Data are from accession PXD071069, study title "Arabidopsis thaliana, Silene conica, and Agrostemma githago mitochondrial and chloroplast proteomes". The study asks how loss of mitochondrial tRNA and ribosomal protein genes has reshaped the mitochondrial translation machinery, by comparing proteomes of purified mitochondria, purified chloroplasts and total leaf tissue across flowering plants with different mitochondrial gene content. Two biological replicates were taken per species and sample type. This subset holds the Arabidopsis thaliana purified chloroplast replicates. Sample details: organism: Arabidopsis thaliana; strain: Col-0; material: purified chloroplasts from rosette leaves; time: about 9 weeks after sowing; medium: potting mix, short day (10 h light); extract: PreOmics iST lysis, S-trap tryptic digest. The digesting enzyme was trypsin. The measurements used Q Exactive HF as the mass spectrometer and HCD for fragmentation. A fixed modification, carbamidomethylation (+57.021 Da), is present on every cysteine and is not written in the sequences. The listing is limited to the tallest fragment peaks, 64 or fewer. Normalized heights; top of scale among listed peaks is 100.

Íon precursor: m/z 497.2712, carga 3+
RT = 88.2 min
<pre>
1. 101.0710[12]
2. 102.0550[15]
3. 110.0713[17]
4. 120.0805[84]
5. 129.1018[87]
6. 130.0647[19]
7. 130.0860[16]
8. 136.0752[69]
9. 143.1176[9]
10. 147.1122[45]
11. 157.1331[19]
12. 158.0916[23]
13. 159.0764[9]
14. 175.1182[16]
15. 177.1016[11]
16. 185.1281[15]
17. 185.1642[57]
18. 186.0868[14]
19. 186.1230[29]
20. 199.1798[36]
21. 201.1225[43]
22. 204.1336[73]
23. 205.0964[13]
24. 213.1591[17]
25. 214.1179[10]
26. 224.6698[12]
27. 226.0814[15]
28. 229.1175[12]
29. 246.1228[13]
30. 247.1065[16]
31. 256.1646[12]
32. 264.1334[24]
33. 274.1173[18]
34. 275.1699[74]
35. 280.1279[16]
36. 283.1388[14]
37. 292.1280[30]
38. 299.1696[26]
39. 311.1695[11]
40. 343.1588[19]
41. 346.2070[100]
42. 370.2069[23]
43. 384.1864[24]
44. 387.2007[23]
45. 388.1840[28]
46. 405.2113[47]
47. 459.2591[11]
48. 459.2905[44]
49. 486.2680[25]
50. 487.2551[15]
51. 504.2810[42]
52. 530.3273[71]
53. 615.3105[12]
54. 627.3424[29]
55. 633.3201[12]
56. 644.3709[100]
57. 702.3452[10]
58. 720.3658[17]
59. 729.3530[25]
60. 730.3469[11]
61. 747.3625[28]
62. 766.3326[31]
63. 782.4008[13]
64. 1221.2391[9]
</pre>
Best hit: QYLVENVNALAAGK, probability 0.99
Mods: none
Elemental formula: C66H108N18O21
Theoretical neutral mass: 1488.7936 Da
Precursor error: -1.3 ppm
Bonds covered: 12 of 13
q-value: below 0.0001
Measured neutral mass: 1488.792 Da
Stretches of unproven order: Q1-Y2
Fragment matches: y(7) (644.37), y(4) (346.21), y(1)-H2O (129.10), y(3) (275.17), y(2) (204.13), y(6) (530.33), imm. Y (136.08), LV-CO internal (185.16), b(3) (405.21), y(1) (147.11), y(5) (459.29), VE-CO internal (201.12), b(4) (504.28), b(2) (292.13), y(2)-H2O (186.12), y(7)-NH3 (627.34), b(6) (747.36), b(3)-NH3 (388.18), NAL internal (299.17), b(4)-H2O (486.27), b(6)-H2O (729.35), a(2) (264.13), NALA internal (370.21), b(3)-H2O (387.20), NA-CO internal (158.09), AL-CO internal (157.13), VEN internal (343.16), b(2)-H2O (274.12), LV internal (213.16), y(1)-NH3 (130.09), b(4)-NH3 (487.26), AL internal (185.13), imm. E (102.06), NA internal (186.09), b(5) (633.32), ALA internal (256.16), a(1) (101.07), b(5)-H2O (615.31), VE internal (229.12), NV internal (214.12)